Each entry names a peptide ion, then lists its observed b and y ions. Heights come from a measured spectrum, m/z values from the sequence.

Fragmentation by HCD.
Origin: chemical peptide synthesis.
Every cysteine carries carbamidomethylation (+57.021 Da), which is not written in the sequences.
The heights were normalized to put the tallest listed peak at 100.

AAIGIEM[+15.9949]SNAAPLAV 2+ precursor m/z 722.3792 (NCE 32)
mass:118.086, relInt:20, id:y1;
mass:143.081, relInt:3, id:b2;
mass:189.123, relInt:53, id:y2;
mass:256.166, relInt:10, id:b3;
mass:302.207, relInt:8, id:y3;
mass:313.187, relInt:29, id:b4;
mass:399.260, relInt:100, id:y4;
mass:426.271, relInt:16, id:b5;
mass:470.297, relInt:6, id:y5;
mass:555.314, relInt:10, id:b6;
mass:702.349, relInt:6, id:b7;
mass:903.424, relInt:23, id:b9;
mass:974.461, relInt:71, id:b10;
mass:1045.498, relInt:74, id:b11

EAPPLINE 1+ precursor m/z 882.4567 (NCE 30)
mass:201.087, relInt:3, id:b2;
mass:262.103, relInt:2, id:y2;
mass:298.140, relInt:1, id:b3;
mass:375.187, relInt:2, id:y3;
mass:395.193, relInt:2, id:b4;
mass:508.277, relInt:3, id:b5;
mass:585.324, relInt:7, id:y5;
mass:621.361, relInt:11, id:b6;
mass:682.377, relInt:100, id:y6;
mass:735.404, relInt:2, id:b7

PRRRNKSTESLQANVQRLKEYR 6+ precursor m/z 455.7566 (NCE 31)
mass:175.119, relInt:23, id:y1;
mass:254.161, relInt:2, id:b2;
mass:283.685, relInt:1, id:b4²⁺;
mass:338.182, relInt:39, id:y2;
mass:340.707, relInt:1, id:b5²⁺;
mass:364.549, relInt:6, id:y8³⁺;
mass:375.879, relInt:14, id:b9³⁺;
mass:402.563, relInt:2, id:y9³⁺;
mass:404.890, relInt:90, id:b10³⁺;
mass:426.242, relInt:5, id:y10³⁺;
mass:432.756, relInt:7, id:y6²⁺;
mass:442.585, relInt:100, id:b11³⁺;
mass:448.270, relInt:37, id:b7²⁺;
mass:467.225, relInt:10, id:y3;
mass:485.271, relInt:35, id:b12³⁺;
mass:496.785, relInt:40, id:y7²⁺;
mass:506.623, relInt:16, id:y12³⁺;
mass:508.950, relInt:11, id:b13³⁺;
mass:546.320, relInt:43, id:y8²⁺;
mass:546.964, relInt:3, id:b14³⁺;
mass:563.315, relInt:8, id:b9²⁺;
mass:595.320, relInt:14, id:y4;
mass:603.341, relInt:52, id:y9²⁺;
mass:606.831, relInt:10, id:b10²⁺;
mass:638.860, relInt:52, id:y10²⁺;
mass:663.373, relInt:15, id:b11²⁺;
mass:702.889, relInt:7, id:y11²⁺;
mass:708.404, relInt:5, id:y5;
mass:727.403, relInt:3, id:b12²⁺;
mass:759.431, relInt:2, id:y12²⁺

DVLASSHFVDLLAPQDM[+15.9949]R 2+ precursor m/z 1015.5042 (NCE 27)
mass:322.154, relInt:50, id:y2;
mass:328.187, relInt:33, id:b3;
mass:437.181, relInt:17, id:y3;
mass:662.293, relInt:83, id:y5;
mass:710.347, relInt:33, id:b7;
mass:729.364, relInt:17, id:y12²⁺;
mass:733.330, relInt:67, id:y6;
mass:816.396, relInt:33, id:y14²⁺;
mass:846.414, relInt:33, id:y7;
mass:851.914, relInt:17, id:y15²⁺;
mass:857.415, relInt:50, id:b8;
mass:908.457, relInt:50, id:y16²⁺;
mass:956.484, relInt:33, id:b9;
mass:957.991, relInt:33, id:y17²⁺;
mass:959.498, relInt:50, id:y8;
mass:1071.510, relInt:50, id:b10;
mass:1074.525, relInt:67, id:y9;
mass:1173.593, relInt:50, id:y10;
mass:1184.595, relInt:33, id:b11;
mass:1297.679, relInt:83, id:b12;
mass:1320.662, relInt:50, id:y11;
mass:1368.716, relInt:100, id:b13;
mass:1631.785, relInt:17, id:y14;
mass:1702.822, relInt:17, id:y15;
mass:1708.854, relInt:50, id:b16

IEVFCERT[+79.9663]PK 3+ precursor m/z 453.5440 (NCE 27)
mass:147.113, relInt:11, id:y1;
mass:243.134, relInt:27, id:b2;
mass:244.166, relInt:100, id:y2;
mass:342.202, relInt:2, id:b3;
mass:435.681, relInt:5, id:y6²⁺;
mass:509.215, relInt:27, id:y7²⁺;
mass:558.749, relInt:67, id:y8²⁺;
mass:581.281, relInt:4, id:y4;
mass:623.270, relInt:59, id:y9²⁺;
mass:710.323, relInt:2, id:y5;
mass:870.354, relInt:5, id:y6;
mass:1017.422, relInt:3, id:y7

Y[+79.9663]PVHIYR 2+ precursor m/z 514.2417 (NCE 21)
mass:175.119, relInt:51, id:y1;
mass:338.182, relInt:24, id:y2;
mass:341.090, relInt:20, id:b2;
mass:344.200, relInt:39, id:y5²⁺;
mass:392.727, relInt:63, id:y6²⁺;
mass:440.158, relInt:21, id:b3;
mass:451.266, relInt:40, id:y3;
mass:577.217, relInt:37, id:b4;
mass:588.325, relInt:100, id:y4;
mass:687.394, relInt:20, id:y5;
mass:690.301, relInt:21, id:b5;
mass:853.364, relInt:24, id:b6

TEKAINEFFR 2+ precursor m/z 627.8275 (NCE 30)
mass:175.119, relInt:22, id:y1;
mass:231.098, relInt:8, id:b2;
mass:322.187, relInt:6, id:y2;
mass:359.193, relInt:9, id:b3;
mass:430.230, relInt:12, id:b4;
mass:469.256, relInt:16, id:y3;
mass:543.314, relInt:15, id:b5;
mass:598.298, relInt:17, id:y4;
mass:712.341, relInt:75, id:y5;
mass:786.399, relInt:6, id:b7;
mass:825.425, relInt:60, id:y6;
mass:896.462, relInt:100, id:y7;
mass:933.468, relInt:6, id:b8

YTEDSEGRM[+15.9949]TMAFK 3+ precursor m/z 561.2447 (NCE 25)
mass:147.113, relInt:3, id:y1;
mass:265.118, relInt:18, id:b2;
mass:294.181, relInt:2, id:y2;
mass:479.236, relInt:6, id:y8²⁺;
mass:543.757, relInt:2, id:y9²⁺;
mass:587.273, relInt:11, id:y10²⁺;
mass:644.787, relInt:21, id:y11²⁺;
mass:709.308, relInt:100, id:y12²⁺;
mass:759.832, relInt:67, id:y13²⁺

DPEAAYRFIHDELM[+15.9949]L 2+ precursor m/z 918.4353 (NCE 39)
mass:132.102, relInt:2, id:y1;
mass:213.087, relInt:54, id:b2;
mass:279.137, relInt:47, id:y2;
mass:342.130, relInt:79, id:b3;
mass:392.221, relInt:9, id:y3;
mass:402.188, relInt:8, id:b7²⁺;
mass:413.167, relInt:38, id:b4;
mass:475.722, relInt:5, id:b8²⁺;
mass:484.204, relInt:30, id:b5;
mass:600.793, relInt:100, id:b10²⁺;
mass:658.307, relInt:50, id:b11²⁺;
mass:722.828, relInt:40, id:b12²⁺;
mass:773.350, relInt:5, id:y6;
mass:779.370, relInt:4, id:b13²⁺;
mass:803.368, relInt:23, id:b7;
mass:886.434, relInt:7, id:y7;
mass:950.437, relInt:27, id:b8;
mass:1063.521, relInt:48, id:b9;
mass:1200.580, relInt:54, id:b10;
mass:1315.607, relInt:18, id:b11;
mass:1444.649, relInt:8, id:b12

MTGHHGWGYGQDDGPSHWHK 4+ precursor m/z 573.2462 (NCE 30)
mass:147.113, relInt:40, id:y1;
mass:233.095, relInt:25, id:b2;
mass:284.172, relInt:26, id:y2;
mass:396.201, relInt:22, id:y6²⁺;
mass:404.171, relInt:8, id:b7²⁺;
mass:424.712, relInt:92, id:y7²⁺;
mass:432.682, relInt:11, id:b8²⁺;
mass:470.251, relInt:11, id:y3;
mass:482.225, relInt:26, id:y8²⁺;
mass:514.214, relInt:20, id:b9²⁺;
mass:542.725, relInt:8, id:b10²⁺;
mass:564.235, relInt:22, id:b5;
mass:603.768, relInt:7, id:y10²⁺;
mass:606.754, relInt:10, id:b11²⁺;
mass:632.279, relInt:51, id:y11²⁺;
mass:664.267, relInt:11, id:b12²⁺;
mass:667.623, relInt:9, id:y17³⁺;
mass:686.630, relInt:34, id:y18³⁺;
mass:694.342, relInt:8, id:y5;
mass:713.810, relInt:9, id:y12²⁺;
mass:715.291, relInt:10, id:b19³⁺;
mass:720.312, relInt:100, id:y19³⁺;
mass:721.781, relInt:20, id:b13²⁺;
mass:742.321, relInt:28, id:y13²⁺;
mass:791.395, relInt:9, id:y6;
mass:848.416, relInt:46, id:y7;
mass:864.357, relInt:37, id:b8;
mass:932.401, relInt:27, id:y16²⁺;
mass:963.443, relInt:19, id:y8;
mass:1078.470, relInt:10, id:y9

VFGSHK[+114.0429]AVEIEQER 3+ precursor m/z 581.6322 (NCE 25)
mass:175.119, relInt:3, id:y1;
mass:247.144, relInt:14, id:b2;
mass:304.166, relInt:4, id:b3;
mass:337.677, relInt:4, id:y5²⁺;
mass:385.701, relInt:2, id:b6²⁺;
mass:402.198, relInt:2, id:y6²⁺;
mass:421.219, relInt:8, id:b7²⁺;
mass:432.220, relInt:9, id:y3;
mass:451.733, relInt:2, id:y7²⁺;
mass:470.754, relInt:13, id:b8²⁺;
mass:487.251, relInt:3, id:y8²⁺;
mass:528.257, relInt:2, id:b5;
mass:535.275, relInt:15, id:b9²⁺;
mass:561.263, relInt:29, id:y4;
mass:591.817, relInt:6, id:b10²⁺;
mass:608.320, relInt:2, id:y9²⁺;
mass:656.338, relInt:3, id:b11²⁺;
mass:674.347, relInt:26, id:y5;
mass:676.849, relInt:7, id:y10²⁺;
mass:720.367, relInt:6, id:y11²⁺;
mass:748.876, relInt:100, id:y12²⁺;
mass:770.394, relInt:1, id:b6;
mass:803.389, relInt:28, id:y6;
mass:822.410, relInt:50, id:y13²⁺;
mass:841.432, relInt:8, id:b7;
mass:902.458, relInt:7, id:y7;
mass:940.500, relInt:4, id:b8;
mass:973.495, relInt:5, id:y8;
mass:1069.542, relInt:4, id:b9;
mass:1215.633, relInt:1, id:y9

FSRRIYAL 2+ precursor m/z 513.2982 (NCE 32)
mass:132.102, relInt:86, id:y1;
mass:203.139, relInt:100, id:y2;
mass:235.108, relInt:47, id:b2;
mass:274.159, relInt:58, id:b4²⁺;
mass:330.701, relInt:22, id:b5²⁺;
mass:366.202, relInt:10, id:y3;
mass:391.209, relInt:14, id:b3;
mass:396.248, relInt:12, id:y6²⁺;
mass:412.232, relInt:47, id:b6²⁺;
mass:439.764, relInt:27, id:y7²⁺;
mass:447.751, relInt:78, id:b7²⁺;
mass:547.310, relInt:10, id:b4;
mass:635.388, relInt:25, id:y5

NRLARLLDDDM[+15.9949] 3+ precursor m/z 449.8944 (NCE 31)
mass:166.053, relInt:15, id:y1;
mass:271.151, relInt:2, id:b2;
mass:281.080, relInt:2, id:y2;
mass:306.190, relInt:6, id:b5²⁺;
mass:362.732, relInt:4, id:b6²⁺;
mass:419.275, relInt:9, id:b7²⁺;
mass:476.788, relInt:26, id:b8²⁺;
mass:534.301, relInt:58, id:b9²⁺;
mass:591.815, relInt:100, id:b10²⁺